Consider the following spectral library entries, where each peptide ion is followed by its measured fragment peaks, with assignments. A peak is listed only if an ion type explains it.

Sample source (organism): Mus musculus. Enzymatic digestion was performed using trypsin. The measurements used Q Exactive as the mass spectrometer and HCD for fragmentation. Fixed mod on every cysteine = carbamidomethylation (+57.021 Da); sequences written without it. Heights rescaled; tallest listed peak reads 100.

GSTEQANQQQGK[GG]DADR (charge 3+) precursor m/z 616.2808
145.061 14 b2
175.119 42 y1
186.086 8 internal-AN
200.104 16 internal-QA
203.103 19 internal-TE-CO
213.086 27 internal-TE-H2O
228.097 48 b3-H2O
231.097 26 internal-TE
240.098 32 internal-EQ-H2O
243.109 14 internal-NQ
257.124 11 internal-QQ
258.109 8 internal-EQ
290.146 15 y2
314.146 18 internal-QAN
357.141 14 b4-H2O
361.183 46 y3
388.189 13 y6++
415.194 9 internal-GK[GG]D
442.204 9 internal-QANQ
443.706 16 y7-NH3++
476.210 68 y4
499.226 10 internal-NQQQ
507.243 10 y8-H2O++
507.733 16 y8-NH3++
571.269 14 y9-H2O++
571.764 30 y9-NH3++
580.276 13 y9++
628.783 10 y10-NH3++
637.300 26 y10++
664.300 15 y11-NH3++
672.816 30 y11++
718.348 21 y5
727.836 32 y12-H2O++
728.333 40 y12-NH3++
736.844 19 y12++
775.369 100 y6
792.355 10 y13-H2O++
801.371 9 y13++
886.402 26 y7-NH3
903.425 59 y7
1014.457 16 y8-NH3
1031.485 37 y8
1159.546 10 y9
1273.595 13 y10
Estimated confidence: 99%